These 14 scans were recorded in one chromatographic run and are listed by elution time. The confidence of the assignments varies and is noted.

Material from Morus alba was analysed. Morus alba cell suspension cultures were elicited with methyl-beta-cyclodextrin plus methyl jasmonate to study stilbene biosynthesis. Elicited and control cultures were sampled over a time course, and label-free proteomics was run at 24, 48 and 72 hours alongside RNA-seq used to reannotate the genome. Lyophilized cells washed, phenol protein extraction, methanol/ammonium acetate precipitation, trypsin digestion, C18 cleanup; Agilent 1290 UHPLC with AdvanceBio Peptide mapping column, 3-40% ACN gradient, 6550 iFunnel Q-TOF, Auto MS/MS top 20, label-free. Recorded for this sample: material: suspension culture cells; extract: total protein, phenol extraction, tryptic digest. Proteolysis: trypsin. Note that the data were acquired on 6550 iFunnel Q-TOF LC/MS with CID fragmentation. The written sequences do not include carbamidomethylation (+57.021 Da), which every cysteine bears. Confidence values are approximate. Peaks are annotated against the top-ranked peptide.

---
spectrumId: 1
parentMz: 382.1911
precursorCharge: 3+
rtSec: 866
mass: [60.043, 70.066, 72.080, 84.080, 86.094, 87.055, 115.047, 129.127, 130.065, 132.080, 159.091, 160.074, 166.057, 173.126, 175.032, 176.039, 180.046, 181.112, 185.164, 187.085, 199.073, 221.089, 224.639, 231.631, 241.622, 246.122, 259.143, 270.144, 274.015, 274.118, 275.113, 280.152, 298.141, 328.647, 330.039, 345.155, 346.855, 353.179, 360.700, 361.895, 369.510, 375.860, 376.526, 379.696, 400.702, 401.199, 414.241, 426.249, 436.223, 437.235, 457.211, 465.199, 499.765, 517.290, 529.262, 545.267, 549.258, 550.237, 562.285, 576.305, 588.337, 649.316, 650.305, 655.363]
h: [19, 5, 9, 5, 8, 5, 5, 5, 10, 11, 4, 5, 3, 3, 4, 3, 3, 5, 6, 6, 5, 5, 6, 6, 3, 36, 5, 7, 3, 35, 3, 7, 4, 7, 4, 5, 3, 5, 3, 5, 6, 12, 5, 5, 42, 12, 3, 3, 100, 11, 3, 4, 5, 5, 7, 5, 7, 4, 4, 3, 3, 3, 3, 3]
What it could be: unassigned

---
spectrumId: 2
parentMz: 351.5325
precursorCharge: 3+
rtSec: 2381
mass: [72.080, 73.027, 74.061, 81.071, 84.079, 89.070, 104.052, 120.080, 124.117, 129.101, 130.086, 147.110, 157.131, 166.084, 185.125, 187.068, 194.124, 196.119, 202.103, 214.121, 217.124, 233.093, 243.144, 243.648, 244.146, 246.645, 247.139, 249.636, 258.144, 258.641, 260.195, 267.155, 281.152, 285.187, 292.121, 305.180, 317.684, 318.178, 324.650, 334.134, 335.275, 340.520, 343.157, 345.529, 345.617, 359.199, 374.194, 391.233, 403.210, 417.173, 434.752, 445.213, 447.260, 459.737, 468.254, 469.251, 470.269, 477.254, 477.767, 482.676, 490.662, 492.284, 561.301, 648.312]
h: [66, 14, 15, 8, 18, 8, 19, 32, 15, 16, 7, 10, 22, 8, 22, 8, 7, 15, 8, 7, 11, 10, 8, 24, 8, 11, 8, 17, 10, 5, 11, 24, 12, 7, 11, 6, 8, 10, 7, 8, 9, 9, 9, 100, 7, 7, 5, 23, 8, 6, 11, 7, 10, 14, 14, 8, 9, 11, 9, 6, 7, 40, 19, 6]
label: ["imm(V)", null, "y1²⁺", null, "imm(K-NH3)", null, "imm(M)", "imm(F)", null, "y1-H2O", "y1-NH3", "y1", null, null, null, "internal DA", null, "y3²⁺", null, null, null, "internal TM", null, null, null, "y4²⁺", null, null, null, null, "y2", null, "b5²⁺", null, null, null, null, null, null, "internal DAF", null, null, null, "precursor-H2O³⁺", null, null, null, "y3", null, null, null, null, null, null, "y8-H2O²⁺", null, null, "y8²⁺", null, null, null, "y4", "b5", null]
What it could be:
1) VKDAFTMIK [95%]
Bonds covered: 5 of 8; Residues whose order the peaks leave open: K2-F5

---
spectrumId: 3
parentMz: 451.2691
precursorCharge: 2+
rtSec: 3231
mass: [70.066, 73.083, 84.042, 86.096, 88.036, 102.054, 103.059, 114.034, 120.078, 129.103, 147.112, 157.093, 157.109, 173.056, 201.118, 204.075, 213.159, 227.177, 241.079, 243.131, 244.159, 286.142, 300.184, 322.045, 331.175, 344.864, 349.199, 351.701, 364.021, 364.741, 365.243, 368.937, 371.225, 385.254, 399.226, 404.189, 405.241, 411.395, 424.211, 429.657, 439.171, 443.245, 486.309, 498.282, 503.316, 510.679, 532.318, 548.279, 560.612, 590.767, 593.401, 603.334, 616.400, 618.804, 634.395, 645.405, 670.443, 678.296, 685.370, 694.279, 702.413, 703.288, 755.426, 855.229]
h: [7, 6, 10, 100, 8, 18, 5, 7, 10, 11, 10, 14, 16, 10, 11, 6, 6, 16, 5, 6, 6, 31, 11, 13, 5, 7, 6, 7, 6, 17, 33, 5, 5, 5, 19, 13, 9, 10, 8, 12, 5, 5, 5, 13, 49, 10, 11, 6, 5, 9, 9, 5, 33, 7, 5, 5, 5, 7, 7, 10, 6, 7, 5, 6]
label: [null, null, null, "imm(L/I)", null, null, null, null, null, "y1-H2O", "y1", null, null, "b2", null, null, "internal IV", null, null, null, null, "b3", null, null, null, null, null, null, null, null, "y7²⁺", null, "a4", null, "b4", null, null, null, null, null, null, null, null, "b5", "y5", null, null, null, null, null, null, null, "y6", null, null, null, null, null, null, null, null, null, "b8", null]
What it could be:
1) DGLIVSLGK [30%]

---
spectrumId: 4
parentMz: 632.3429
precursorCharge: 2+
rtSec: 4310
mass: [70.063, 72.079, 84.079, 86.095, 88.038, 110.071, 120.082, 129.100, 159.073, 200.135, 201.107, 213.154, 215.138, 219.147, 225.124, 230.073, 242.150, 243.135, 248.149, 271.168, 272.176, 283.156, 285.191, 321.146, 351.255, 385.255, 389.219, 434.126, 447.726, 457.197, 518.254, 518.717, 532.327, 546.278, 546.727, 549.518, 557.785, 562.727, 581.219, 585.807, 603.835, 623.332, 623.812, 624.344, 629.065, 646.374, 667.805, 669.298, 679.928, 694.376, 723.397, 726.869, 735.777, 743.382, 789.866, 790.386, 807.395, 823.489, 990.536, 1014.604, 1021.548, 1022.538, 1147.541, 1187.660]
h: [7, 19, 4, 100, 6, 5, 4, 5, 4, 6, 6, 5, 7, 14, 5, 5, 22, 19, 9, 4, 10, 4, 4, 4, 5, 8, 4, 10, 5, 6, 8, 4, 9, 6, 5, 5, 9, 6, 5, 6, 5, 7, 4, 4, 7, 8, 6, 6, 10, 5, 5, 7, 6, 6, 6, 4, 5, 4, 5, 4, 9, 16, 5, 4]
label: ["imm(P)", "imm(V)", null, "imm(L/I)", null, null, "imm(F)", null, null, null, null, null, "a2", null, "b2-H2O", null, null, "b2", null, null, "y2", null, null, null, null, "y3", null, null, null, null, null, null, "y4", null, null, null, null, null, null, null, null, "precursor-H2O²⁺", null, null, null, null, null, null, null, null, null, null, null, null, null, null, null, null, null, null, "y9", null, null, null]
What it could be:
1) IEGGEFVFLPR [90%]
Bonds covered: 4 of 10; Residues whose order the peaks leave open: I1-E2, G3-V7, P10-R11

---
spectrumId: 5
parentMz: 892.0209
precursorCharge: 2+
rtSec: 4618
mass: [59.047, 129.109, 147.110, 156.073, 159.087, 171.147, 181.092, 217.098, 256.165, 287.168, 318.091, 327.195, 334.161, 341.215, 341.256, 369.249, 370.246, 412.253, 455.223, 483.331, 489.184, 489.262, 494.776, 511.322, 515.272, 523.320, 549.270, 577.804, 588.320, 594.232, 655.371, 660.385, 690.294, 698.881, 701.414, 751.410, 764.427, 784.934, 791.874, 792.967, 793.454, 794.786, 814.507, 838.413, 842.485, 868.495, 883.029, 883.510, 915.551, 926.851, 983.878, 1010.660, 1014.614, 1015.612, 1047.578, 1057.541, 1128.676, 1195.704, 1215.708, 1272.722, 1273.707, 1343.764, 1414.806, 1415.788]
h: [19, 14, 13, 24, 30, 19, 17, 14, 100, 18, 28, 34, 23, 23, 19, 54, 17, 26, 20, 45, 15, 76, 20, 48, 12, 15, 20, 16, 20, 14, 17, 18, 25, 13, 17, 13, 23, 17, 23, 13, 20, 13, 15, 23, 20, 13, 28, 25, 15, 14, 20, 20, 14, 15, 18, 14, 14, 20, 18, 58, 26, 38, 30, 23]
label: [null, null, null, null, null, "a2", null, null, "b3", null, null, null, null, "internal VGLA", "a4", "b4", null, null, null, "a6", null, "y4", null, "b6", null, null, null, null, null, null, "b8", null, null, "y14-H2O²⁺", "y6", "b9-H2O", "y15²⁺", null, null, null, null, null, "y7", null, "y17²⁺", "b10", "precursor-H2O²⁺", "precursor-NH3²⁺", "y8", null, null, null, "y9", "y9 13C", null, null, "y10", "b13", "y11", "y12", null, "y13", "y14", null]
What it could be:
1) VVGLAAGSNVTLLVDQVK [99%]
Bonds covered: 13 of 17; Residues whose order the peaks leave open: V2-G3, D15-K18

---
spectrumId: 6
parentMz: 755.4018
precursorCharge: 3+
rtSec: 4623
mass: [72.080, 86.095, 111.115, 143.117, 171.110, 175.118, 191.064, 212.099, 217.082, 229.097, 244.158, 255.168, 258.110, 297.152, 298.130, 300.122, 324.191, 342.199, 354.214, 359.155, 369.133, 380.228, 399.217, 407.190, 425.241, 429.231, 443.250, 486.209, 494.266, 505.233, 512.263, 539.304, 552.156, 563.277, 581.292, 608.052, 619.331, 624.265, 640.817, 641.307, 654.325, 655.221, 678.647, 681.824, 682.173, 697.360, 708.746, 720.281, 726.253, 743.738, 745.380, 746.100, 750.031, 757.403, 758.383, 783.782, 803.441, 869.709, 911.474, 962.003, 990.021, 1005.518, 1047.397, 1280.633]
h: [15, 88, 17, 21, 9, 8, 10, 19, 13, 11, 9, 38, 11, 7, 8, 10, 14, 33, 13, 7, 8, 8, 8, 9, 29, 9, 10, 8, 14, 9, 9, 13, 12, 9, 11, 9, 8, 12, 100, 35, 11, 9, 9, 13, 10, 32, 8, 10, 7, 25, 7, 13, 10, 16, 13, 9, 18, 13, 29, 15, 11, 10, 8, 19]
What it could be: unknown

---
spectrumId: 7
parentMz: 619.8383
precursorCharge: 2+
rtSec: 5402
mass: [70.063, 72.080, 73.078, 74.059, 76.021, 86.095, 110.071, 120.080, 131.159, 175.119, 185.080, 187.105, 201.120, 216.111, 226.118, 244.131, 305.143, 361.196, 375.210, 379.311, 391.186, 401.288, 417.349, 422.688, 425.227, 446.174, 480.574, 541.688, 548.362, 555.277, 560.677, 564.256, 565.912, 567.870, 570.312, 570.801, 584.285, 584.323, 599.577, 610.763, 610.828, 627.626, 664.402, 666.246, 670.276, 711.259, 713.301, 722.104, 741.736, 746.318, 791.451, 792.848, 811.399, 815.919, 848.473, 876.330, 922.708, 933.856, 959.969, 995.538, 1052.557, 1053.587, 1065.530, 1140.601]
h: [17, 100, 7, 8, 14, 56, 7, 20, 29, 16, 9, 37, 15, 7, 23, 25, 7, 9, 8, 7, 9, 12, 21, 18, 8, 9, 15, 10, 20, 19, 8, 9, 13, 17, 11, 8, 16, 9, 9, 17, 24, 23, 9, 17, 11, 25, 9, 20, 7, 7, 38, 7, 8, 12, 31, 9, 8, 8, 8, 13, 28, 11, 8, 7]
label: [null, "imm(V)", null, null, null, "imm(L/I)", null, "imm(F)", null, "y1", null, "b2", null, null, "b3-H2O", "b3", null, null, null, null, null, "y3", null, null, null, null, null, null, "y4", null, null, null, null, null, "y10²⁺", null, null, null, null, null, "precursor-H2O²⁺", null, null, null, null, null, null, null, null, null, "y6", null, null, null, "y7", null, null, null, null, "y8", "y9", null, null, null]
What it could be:
1) VSGFGGWFLLR [99%]
Bonds covered: 8 of 10; Residues whose order the peaks leave open: G6-W7

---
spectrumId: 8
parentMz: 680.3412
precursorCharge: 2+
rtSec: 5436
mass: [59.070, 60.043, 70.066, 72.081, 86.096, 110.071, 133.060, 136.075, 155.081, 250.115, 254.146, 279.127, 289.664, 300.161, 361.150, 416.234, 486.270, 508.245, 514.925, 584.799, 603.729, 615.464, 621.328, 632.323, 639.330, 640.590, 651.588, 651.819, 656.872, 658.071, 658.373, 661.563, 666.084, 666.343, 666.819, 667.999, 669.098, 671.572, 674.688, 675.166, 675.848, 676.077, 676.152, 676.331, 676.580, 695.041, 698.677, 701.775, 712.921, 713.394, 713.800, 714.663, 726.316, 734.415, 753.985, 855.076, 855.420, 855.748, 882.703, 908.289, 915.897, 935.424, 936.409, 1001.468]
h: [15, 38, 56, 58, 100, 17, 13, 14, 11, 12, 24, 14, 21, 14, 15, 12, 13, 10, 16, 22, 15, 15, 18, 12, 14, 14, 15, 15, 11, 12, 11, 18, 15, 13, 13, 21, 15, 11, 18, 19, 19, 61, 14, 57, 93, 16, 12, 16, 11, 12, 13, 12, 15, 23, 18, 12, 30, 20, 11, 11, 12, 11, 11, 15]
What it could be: no confident match

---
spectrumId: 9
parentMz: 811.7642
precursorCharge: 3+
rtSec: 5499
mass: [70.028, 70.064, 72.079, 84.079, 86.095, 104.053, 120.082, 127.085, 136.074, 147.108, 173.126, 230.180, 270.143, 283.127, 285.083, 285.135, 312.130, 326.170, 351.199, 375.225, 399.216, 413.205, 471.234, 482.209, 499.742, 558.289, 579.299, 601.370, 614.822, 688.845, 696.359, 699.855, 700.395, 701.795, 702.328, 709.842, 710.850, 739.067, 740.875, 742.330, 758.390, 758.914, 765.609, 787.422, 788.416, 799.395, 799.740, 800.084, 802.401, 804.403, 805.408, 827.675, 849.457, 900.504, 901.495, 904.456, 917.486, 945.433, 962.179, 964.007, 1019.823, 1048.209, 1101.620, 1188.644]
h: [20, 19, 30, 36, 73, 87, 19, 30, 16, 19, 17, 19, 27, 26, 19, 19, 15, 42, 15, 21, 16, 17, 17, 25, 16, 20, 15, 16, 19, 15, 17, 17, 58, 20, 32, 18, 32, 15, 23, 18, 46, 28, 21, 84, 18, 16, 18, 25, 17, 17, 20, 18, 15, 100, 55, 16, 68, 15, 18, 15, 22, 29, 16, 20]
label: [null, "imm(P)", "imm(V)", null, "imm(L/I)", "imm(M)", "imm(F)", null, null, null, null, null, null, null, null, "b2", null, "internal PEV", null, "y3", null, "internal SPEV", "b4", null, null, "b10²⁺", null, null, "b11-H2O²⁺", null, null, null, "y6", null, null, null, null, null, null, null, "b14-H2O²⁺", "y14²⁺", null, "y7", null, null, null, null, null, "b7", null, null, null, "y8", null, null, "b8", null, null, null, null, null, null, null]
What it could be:
1) FHSVVSFIPTMSTVLSPEVVEK [90%]
Bonds covered: 9 of 21; Residues whose order the peaks leave open: F1-H2, S3-V4, V5-F7, P9-T10, M11-V14, P17-V19, V20-K22

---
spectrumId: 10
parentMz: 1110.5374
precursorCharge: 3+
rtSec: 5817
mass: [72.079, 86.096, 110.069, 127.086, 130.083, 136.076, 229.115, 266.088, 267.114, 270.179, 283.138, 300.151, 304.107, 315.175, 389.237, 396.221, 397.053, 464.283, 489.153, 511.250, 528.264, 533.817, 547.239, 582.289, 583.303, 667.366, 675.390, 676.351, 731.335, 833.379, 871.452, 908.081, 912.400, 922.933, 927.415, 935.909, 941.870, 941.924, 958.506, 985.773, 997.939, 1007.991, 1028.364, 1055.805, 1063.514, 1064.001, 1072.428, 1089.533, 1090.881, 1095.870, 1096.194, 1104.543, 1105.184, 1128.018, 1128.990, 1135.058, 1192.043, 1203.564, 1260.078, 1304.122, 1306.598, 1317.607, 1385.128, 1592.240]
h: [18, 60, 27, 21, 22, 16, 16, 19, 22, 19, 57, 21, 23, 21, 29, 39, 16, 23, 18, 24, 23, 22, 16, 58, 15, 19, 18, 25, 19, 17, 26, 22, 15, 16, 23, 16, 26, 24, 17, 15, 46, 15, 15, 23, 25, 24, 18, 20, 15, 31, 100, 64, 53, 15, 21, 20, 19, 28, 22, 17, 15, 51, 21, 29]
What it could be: none found

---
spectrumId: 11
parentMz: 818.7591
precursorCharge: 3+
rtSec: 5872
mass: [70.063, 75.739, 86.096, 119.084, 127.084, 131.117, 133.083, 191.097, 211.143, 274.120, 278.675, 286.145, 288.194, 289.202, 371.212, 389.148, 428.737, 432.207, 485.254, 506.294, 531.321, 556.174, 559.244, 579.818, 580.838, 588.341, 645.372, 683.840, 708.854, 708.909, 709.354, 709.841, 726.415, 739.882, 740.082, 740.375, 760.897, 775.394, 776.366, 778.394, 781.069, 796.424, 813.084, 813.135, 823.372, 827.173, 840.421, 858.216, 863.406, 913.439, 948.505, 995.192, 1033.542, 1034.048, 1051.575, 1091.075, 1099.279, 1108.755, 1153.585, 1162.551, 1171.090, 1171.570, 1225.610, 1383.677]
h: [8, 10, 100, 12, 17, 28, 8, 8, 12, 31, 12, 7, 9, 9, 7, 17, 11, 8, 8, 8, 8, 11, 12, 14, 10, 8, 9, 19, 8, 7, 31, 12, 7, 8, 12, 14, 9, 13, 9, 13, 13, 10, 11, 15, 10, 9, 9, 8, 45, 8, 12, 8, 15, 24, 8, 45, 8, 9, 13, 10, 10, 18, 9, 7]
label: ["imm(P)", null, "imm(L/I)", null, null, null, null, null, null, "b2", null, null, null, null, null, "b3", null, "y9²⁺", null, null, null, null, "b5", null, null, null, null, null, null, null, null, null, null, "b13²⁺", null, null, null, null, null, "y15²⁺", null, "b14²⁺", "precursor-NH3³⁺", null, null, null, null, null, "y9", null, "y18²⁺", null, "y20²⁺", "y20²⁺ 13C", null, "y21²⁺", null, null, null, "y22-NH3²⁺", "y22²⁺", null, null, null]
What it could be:
1) ICDGILNLLESHLIPSASSAESK [90%]
Bonds covered: 7 of 22; Residues whose order the peaks leave open: G4-I5, L6-L8, L9-L13, P15-K23

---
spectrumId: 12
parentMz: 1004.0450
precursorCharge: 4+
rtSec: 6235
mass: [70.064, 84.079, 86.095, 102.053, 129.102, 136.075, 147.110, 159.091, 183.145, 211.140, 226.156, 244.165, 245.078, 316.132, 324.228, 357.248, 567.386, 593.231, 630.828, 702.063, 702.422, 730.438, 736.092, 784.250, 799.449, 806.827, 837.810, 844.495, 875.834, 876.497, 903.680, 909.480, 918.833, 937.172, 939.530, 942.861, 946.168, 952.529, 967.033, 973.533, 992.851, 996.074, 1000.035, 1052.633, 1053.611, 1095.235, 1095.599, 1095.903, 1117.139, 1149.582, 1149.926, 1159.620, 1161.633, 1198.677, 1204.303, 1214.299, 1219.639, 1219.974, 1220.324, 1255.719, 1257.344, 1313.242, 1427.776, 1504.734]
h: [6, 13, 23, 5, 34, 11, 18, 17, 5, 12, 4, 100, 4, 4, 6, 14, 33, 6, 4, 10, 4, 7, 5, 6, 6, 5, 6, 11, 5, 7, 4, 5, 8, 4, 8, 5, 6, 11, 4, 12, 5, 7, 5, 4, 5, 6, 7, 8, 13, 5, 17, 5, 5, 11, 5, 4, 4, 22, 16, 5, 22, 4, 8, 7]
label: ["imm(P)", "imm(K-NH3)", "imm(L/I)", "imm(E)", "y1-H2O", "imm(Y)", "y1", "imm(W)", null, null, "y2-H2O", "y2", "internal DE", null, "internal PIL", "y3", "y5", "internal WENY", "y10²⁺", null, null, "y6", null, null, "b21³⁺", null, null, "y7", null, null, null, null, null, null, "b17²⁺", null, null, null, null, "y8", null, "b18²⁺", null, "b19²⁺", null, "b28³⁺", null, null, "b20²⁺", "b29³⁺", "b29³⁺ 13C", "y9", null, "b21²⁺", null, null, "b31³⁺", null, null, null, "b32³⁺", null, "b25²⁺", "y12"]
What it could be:
1) KVPVLVHHDKPLAESQVILEYIDETWENYPILPK [90%]
Bonds covered: 15 of 33; Residues whose order the peaks leave open: K1-V17, D23-E24, P30-I31

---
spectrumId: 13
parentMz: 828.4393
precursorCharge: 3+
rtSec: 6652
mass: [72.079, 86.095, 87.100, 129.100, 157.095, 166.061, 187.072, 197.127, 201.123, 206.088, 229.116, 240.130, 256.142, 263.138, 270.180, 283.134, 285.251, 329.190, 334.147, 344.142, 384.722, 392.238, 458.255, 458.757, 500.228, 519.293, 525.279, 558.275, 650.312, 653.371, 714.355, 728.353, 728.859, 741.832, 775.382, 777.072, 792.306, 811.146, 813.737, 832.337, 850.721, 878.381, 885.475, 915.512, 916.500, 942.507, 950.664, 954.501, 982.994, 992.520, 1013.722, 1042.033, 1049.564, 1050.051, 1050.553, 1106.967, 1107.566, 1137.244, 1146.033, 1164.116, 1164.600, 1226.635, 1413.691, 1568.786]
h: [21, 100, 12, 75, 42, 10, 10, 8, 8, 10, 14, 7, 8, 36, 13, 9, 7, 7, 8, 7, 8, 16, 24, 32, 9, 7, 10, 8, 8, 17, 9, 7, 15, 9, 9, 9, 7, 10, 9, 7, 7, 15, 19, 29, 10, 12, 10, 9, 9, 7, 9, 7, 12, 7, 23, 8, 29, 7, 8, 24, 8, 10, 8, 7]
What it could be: no reliable match

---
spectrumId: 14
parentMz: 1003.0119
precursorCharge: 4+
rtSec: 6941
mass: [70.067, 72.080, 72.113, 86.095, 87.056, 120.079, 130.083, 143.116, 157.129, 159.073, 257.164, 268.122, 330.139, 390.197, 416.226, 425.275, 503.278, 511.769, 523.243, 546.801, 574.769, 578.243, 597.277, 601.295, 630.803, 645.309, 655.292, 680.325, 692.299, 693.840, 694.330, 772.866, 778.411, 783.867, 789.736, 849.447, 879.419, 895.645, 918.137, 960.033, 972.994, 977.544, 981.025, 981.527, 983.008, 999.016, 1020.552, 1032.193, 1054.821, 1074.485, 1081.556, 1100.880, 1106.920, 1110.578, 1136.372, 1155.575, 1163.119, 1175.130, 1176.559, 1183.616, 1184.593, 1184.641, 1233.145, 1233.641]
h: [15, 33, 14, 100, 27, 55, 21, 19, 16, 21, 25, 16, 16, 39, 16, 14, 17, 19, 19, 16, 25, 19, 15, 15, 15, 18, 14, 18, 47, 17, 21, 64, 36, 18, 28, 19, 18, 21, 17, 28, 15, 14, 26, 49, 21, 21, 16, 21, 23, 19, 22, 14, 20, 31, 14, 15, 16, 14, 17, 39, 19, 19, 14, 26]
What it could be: unknown